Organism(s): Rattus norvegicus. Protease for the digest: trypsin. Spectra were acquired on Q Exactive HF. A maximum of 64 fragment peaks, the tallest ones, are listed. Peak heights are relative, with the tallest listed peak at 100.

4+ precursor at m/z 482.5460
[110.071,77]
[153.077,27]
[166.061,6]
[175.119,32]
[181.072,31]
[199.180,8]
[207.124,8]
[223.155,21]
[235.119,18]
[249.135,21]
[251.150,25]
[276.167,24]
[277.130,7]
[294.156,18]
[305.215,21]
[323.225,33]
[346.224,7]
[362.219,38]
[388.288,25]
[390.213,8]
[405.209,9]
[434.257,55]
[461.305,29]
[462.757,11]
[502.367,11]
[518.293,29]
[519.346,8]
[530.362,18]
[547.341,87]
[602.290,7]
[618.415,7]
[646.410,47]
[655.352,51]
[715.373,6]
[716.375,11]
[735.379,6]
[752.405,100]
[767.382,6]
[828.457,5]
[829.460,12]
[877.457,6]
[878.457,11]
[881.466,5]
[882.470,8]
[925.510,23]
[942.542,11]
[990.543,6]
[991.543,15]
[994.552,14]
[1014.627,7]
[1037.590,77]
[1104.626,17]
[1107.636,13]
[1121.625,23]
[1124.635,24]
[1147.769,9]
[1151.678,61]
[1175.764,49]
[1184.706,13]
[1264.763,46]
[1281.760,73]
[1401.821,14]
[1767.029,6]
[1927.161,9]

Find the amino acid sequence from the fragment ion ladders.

The precursor has m/z 482.5460 and charge 4+, which gives a neutral mass of 1926.155 Da.

y ladder, read from the C-terminal end, beginning with water plus a proton (19.018):
y1 175.119: +156.101 = R
y2 276.167: +101.048 = T
y3 405.209: +129.042 = E
y4 518.293: +113.084 = L/I
y5 655.352: +137.059 = H
y6 752.405: +97.053 = P
y7 1184.706: +432.301 = K(+304.21)
y8 1281.760: +97.054 = P
Interval from the last y ion to the full peptide (MH+): 645.40 = unidentified residues

b-ion series, N-terminus onward, starting at 1.007 (a proton):
b1 434.257: +433.250 = E with the terminal +304.21
b2 547.341: +113.084 = L/I
b3 646.410: +99.069 = V
b5 1175.764: +529.354 = a gap that could be K(+304.21) + P

The match is the peptide (tmtpro)-ELVPK(tmtpro)PHLETR. Its calculated mass is 1926.155 Da. The steps do not tell L from I, so the letters chosen there are not shown by the ladders.

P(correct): 99%
Matched peaks: 110.07: imm(H) | 175.12: y1 | 207.12: internal PH-CO | 223.16: internal HL-CO | 235.12: internal PH | 251.15: internal HL | 276.17: y2 | 305.22: tag ion | 405.21: y3 | 434.26: b1 | 502.37: internal PK(tmtpro)-CO | 518.29: y4 | 519.35: a2 | 530.36: internal PK(tmtpro) | 547.34: b2 | 618.42: a3 | 646.41: b3 | 655.35: y5 | 735.38: y6-NH3 | 752.41: y6 | 1147.77: a5 | 1175.76: b5 | 1184.71: y7 | 1281.76: y8 | 1927.16: precursor